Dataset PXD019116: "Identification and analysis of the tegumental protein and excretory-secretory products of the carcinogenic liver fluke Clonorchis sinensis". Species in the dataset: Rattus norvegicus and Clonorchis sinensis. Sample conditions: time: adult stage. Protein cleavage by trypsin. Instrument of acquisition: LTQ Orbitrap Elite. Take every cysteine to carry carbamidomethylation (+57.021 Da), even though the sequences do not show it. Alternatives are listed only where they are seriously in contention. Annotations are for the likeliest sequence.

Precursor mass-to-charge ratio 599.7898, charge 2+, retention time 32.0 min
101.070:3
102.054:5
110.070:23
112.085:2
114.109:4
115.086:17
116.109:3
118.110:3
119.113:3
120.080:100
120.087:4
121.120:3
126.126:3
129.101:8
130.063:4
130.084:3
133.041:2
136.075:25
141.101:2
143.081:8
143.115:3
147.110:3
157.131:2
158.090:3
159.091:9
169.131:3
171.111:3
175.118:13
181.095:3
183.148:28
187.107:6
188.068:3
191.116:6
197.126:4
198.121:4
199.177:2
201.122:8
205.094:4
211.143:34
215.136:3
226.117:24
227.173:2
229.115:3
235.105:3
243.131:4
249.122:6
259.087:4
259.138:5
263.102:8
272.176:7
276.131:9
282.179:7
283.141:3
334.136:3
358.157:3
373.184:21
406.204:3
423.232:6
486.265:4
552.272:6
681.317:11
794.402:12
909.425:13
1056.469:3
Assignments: 175.118 (y1 +R) | 423.232 (y3 +FT) | 552.272 (y4 +E) | 681.317 (y5 +E) | 794.402 (y6 +I) | 909.425 (y7 +D) | 143.081 (b2 +AA) | 158.090 (y1-NH3) | 259.138 (y2-NH3) | 406.204 (y3-NH3) | 115.086 (a2) | 334.136 (int AFD) | 358.157 (int DIE) | 102.054 (imm(E)) | 112.085 (imm(R-NH3)) | 120.080 (imm(F))
Peptide call: AAFDIEEFTR
Estimated probability: 99%
Elemental formula: C54H79N13O18
Matched intensity: 39%
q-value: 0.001
Protein: Calpain-B (CLF_102631, G7Y893)
Position in protein: 740-749
Observed mass: 1197.565 Da
Order not shown by the fragments: F8-T9